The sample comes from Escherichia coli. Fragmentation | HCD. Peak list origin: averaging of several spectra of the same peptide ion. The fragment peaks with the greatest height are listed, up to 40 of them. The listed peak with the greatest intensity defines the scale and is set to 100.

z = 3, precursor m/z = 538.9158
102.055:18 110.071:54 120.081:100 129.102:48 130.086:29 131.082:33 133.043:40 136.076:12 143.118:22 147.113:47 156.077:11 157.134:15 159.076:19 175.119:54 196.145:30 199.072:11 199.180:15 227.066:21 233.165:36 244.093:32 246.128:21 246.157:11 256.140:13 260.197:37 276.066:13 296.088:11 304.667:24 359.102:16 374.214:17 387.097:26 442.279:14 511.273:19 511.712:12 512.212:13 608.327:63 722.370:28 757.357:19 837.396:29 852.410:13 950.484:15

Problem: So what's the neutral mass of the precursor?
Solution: 1613.726 Da [(m/z − 1.00728) × 3].

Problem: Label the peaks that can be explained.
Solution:
- 175.119: y1 +R
- 246.157: y2 +A
- 374.214: y3 +Q
- 511.273: y4 +H
- 256.140: y4²⁺
- 608.327: y5 +P
- 304.667: y5²⁺
- 722.370: y6 +N
- 837.396: y7 +D
- 950.484: y8 +L
- 244.093: b2 +EN
- 227.066: b2-NH3
- 387.097: b3-H2O
- 102.055: a1
- 276.066: internal-NC[Carboxymethyl]
- 110.071: imm H
- 120.081: imm F

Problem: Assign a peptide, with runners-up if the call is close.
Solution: ENC[Carboxymethyl]IFLDNPHQAR (99%)